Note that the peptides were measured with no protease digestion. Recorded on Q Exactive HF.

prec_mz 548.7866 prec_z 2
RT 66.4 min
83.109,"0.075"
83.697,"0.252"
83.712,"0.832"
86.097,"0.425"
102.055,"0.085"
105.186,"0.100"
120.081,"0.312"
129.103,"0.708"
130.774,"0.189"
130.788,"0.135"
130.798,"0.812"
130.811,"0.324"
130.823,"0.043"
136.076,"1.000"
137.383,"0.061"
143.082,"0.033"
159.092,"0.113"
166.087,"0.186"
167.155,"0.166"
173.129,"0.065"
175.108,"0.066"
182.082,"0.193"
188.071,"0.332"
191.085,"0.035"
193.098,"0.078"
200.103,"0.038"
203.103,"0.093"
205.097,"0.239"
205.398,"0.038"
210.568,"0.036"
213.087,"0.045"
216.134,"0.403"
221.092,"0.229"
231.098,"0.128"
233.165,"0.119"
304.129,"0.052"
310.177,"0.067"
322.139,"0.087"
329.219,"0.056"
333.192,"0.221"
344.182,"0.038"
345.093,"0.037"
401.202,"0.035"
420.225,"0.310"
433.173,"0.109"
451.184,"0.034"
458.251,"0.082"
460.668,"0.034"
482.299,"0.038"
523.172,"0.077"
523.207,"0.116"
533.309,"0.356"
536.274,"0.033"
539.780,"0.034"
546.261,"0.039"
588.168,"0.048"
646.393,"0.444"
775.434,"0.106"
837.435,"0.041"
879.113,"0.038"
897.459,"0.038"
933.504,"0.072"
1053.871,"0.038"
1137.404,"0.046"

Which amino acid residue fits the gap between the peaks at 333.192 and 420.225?
That is a gap of 87.033, so it matches serine (S) (residue mass 87.032).

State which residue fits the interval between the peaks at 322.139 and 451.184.
Difference 129.045, in line with glutamate (E) (residue mass 129.043).

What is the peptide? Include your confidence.
YGTEIISKW
How sure: 99%

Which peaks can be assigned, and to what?
86.097,imm(L/I)
102.055,imm(E)
136.076,imm(Y)
159.092,imm(W)
193.098,a(2)
205.097,y(1)
221.092,b(2)
304.129,b(3)-H2O
322.139,b(3)
329.219,int. ISK
333.192,y(2)
344.182,int. TEI
401.202,int. GTEI
420.225,y(3)
433.173,b(4)-H2O
451.184,b(4)
458.251,y(8)-H2O 2+
533.309,y(4)
539.780,parent-H2O 2+
546.261,b(5)-H2O
646.393,y(5)
775.434,y(6)
933.504,y(8)

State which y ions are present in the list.
y1, y2, y3, y4, y5, y6 and y8.

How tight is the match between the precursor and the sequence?
Calculated m/z: 548.7873; error: -1.3 ppm.